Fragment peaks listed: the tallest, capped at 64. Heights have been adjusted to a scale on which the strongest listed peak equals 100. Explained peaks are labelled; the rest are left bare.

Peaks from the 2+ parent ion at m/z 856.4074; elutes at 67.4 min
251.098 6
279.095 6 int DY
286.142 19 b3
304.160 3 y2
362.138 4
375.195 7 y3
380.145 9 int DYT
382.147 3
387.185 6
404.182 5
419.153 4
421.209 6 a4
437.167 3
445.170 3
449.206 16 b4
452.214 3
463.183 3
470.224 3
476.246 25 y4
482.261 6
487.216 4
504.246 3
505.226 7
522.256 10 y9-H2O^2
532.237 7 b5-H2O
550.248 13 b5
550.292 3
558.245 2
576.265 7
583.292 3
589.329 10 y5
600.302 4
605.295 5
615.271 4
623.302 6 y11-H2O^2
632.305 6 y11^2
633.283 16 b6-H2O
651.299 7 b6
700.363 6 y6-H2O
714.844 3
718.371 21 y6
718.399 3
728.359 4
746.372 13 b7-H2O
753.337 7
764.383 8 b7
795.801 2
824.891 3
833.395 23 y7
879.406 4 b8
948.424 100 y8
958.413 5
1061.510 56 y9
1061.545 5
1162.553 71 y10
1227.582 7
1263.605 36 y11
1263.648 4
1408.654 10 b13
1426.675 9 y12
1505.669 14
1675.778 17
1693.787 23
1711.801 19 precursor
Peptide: GLDYTTIDDEITAER
Confidence in the match: 0.99
Mods: none
Molecular formula: C72H114N18O30
Precursor mass error: +3.2 ppm
Explained intensity: 74%
Backbone bonds with an ion: 11 of 14
Precursor neutral mass: 1710.800 Da
Residues the ladder does not order: G1-D3, E14-R15

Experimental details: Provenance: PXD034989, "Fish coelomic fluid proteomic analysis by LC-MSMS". Protein digestion was performed with trypsin. The instrument used was timsTOF Pro.